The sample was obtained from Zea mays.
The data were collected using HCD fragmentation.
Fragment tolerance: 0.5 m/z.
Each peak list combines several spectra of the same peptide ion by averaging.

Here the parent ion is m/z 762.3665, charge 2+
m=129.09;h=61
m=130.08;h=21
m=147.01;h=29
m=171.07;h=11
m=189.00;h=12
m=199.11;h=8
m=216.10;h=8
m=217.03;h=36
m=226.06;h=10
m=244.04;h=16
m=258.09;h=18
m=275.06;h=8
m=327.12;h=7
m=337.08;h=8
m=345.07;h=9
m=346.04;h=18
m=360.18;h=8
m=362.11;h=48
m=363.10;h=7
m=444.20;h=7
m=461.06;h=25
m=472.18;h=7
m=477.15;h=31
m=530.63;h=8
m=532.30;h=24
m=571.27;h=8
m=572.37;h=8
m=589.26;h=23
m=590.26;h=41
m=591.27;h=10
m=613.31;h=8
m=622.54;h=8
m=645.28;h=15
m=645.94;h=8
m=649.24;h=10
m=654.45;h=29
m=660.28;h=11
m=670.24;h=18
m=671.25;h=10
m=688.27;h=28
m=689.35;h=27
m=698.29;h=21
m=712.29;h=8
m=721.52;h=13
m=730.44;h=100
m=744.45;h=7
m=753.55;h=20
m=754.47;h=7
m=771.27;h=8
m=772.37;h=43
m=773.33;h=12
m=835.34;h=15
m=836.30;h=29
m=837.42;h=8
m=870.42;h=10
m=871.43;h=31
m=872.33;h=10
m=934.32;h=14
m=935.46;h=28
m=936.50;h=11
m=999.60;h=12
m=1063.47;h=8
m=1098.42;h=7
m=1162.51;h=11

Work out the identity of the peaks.
* 129.09 = y(1)-H2O
* 362.11 = y(3)
* 590.26 = y(5)
* 217.03 = b(2)
* 477.15 = y(4)
* 654.45 = y(11)^2
* 836.30 = y(7)
* 147.01 = y(1)
* 935.46 = y(8)
* 688.27 = b(6)
* 689.35 = y(6)
* 461.06 = b(4)
* 532.30 = y(9)^2
* 589.26 = b(5)
* 753.55 = precursor-H2O^2
* 258.09 = y(2)-NH3
* 346.04 = b(3)
* 670.24 = b(6)-H2O
* 835.34 = b(7)
* 934.32 = b(8)
* 189.00 = a(2)
* 936.50 = y(8) M+1
* 660.28 = a(6)
* 1162.51 = b(10)
* 591.27 = y(5) M+1
* 345.07 = y(3)-NH3 or y(6)^2
* 837.42 = y(7) M+1
* 199.11 = b(2)-H2O
* 571.27 = b(5)-H2O
* 1063.47 = y(9)
* 275.06 = y(2)
* 363.10 = y(3) M+1

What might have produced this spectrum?
TDEDKVM[Oxidation]VLDSQK
Conf.: 0.99
Other contenders: none

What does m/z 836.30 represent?
The peak at m/z 836.30 belongs to y(7), i.e. the last 7 residues (MVLDSQK), charge 1+.

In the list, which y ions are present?
y1, y2, y3, y4, y5, y6, y7, y8, y9 and y11.

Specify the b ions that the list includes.
b2, b3, b4, b5, b6, b7, b8 and b10.